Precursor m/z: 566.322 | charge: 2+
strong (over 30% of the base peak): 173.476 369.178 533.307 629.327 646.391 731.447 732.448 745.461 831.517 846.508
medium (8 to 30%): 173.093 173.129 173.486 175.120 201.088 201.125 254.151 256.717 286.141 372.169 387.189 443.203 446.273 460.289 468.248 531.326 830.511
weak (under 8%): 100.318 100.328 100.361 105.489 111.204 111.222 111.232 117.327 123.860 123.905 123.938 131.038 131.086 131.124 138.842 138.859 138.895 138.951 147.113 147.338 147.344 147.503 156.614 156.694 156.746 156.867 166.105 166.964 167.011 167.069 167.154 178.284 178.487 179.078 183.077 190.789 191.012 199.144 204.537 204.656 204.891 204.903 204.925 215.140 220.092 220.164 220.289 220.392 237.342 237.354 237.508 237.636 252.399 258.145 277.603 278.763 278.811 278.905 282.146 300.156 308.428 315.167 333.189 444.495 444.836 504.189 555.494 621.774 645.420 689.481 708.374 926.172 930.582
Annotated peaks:
| m/z | ion |
|---|---|
| 175.120 | y1 |
| 333.189 | y3 |
| 446.273 | y4 |
| 533.307 | y5 |
| 646.391 | y6 |
| 745.461 | y7 |
| 846.508 | y8 |
| 286.141 | b3 |
| 387.189 | b4 |
| 369.178 | b4-H2O |
| 468.248 | b5-H2O |
| 258.145 | a3 |
Top candidate: DGITVISLTGR
Assignment confidence: very strong, 99%
Mods: none | Elemental formula: C48H86N14O17 | Share of listed intensity explained: 34% | Source protein: Anti-sigma factor antagonist (DVUA0123, Q72WG6) | Measured neutral mass: 1130.629 Da
Likely co-fragmented peptide: EAVVSLAATLR, charge 2, m/z 565.33; its peaks: b2 201.088, b3 300.156, y4 460.289, y5 531.326, y7 731.447, y8 830.511

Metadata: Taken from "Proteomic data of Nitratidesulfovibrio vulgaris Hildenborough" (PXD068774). Taxon: Nitratidesulfovibrio vulgaris str. Hildenborough. Conditions of this sample: strain: Hildenborough DSM 644; material: whole cell pellet; treatment: no sulfamethoxazole; dose: 0 µM; medium: hydrogen, acetate, sulfate; time: day 31, late stationary phase; extract: tryptic digest of crude extract. Digestion was done with trypsin. Note that the data were acquired on Orbitrap Fusion with HCD fragmentation.